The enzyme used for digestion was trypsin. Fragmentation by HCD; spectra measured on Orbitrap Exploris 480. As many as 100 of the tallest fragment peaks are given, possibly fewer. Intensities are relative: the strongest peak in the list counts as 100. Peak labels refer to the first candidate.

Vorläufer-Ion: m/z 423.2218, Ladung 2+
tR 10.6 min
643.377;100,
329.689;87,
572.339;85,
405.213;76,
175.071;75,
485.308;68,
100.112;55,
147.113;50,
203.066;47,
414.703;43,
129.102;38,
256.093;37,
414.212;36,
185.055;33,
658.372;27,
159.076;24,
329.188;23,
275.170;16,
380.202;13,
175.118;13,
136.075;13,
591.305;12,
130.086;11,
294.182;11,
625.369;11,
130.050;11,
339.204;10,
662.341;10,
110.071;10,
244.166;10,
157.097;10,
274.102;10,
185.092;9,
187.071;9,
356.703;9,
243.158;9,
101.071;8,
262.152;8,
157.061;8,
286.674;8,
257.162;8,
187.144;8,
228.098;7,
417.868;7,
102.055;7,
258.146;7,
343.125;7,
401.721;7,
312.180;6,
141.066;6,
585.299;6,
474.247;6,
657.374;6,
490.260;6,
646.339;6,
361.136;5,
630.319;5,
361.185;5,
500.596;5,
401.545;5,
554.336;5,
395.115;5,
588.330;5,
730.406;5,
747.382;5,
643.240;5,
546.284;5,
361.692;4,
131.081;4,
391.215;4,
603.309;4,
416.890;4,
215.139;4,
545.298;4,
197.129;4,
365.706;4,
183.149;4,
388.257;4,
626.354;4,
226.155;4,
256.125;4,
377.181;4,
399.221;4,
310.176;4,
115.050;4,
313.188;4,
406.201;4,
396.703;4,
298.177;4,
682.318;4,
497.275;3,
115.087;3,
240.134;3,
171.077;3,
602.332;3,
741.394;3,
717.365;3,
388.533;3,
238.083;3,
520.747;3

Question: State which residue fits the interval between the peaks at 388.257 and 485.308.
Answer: The distance between the peaks is 97.051, which fits the residue mass of proline (P), 97.053.

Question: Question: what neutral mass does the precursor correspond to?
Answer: In daltons, 844.429, from (m/z − 1.00728) × 2.

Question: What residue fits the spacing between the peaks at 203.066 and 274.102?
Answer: The difference is 71.036, which corresponds to alanine (A), residue mass 71.037.

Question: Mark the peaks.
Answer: imm(Q) at 101.07, y1-H2O at 129.10, y1-NH3 at 130.09, internal SA-CO at 131.08, internal SA-H2O at 141.07, y1 at 147.11, internal SP-CO at 157.10, internal SA at 159.08, a2 at 175.07, b2-H2O at 185.06, internal SP at 185.09, b2 at 203.07, y4^2 at 243.16, b3-H2O at 256.09, y2-H2O at 257.16, y2-NH3 at 258.15, b3 at 274.10, y2 at 275.17, y5^2 at 286.67, internal SPI at 298.18, y6-H2O^2 at 313.19, internal PIQ at 339.20, b4-H2O at 343.13, y7-H2O^2 at 356.70, b4 at 361.14, y7^2 at 365.71, y3 at 388.26, precursor-H2O^2 at 414.21, precursor-NH3^2 at 414.70, y4 at 485.31, y5-H2O at 554.34, y5 at 572.34, y6-H2O at 625.37, y6-NH3 at 626.35, y6 at 643.38, y7 at 730.41

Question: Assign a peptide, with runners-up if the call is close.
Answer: DSASPIQK
Match probability: 0.99

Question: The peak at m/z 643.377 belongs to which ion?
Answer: The ion observed at m/z 643.377 is y6. It represents the last 6 residues (ASPIQK), charge 1+.